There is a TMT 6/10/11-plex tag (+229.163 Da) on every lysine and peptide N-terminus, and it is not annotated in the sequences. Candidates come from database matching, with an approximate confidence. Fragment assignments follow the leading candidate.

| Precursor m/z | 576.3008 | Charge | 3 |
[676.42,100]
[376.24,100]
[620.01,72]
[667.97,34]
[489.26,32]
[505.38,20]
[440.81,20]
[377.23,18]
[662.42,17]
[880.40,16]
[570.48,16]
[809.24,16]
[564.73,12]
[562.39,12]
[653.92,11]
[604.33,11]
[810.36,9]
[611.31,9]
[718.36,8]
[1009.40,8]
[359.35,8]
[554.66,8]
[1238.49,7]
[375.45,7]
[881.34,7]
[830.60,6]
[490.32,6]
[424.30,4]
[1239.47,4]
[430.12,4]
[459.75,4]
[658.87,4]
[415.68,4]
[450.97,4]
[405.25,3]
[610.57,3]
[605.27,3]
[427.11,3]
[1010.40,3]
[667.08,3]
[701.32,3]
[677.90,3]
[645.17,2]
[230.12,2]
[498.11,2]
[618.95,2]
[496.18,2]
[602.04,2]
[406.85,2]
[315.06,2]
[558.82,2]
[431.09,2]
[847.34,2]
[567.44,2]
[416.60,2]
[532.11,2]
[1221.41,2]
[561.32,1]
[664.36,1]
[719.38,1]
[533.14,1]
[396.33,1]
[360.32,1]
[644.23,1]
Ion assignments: y1+ = 376.24; y2+ = 489.26; y3+ = 604.33; y4+ = 718.36; y5++ = 424.30; y6++ = 459.75; b4+ = 662.42; b5+ = 809.24; b5++ = 405.25; b6+ = 880.40; b6++ = 440.81; b7+ = 1009.40; b7++ = 505.38; b8++ = 562.39; b9+ = 1238.49; b9++ = 620.01; b10++ = 676.42; y4-NH3+ = 701.32; b7-H2O++ = 496.18; prec-H2O+++ = 570.48; y1+ iso1 = 377.23; y2+ iso1 = 490.32; y3+ iso1 = 605.27; y4+ iso1 = 719.38; b5+ iso1 = 810.36; b6+ iso1 = 881.34; b7+ iso1 = 1010.40; b9+ iso1 = 1239.47
Putative peptide: EDTSFAENDIK
Chance of being right: 99%
Modified residues: only the fixed ones
Chemical formula: C69[13C]8H121N15[15N]2O27
Theoretical neutral mass: 1725.8827 Da
Error: -1.2 ppm
Matched intensity: 77%
Neutral mass: 1725.881 Da

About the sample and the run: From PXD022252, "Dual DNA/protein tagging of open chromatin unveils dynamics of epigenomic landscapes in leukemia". The specimen is from Homo sapiens. Conditions of this sample: material: nuclear lysate; extract: streptavidin enrichment of biotin-tagged chromatin proteins. enzyme=trypsin. Instrument: LTQ Orbitrap; fragmentation: CID. Fragment m/z values are accurate only to about 0.5.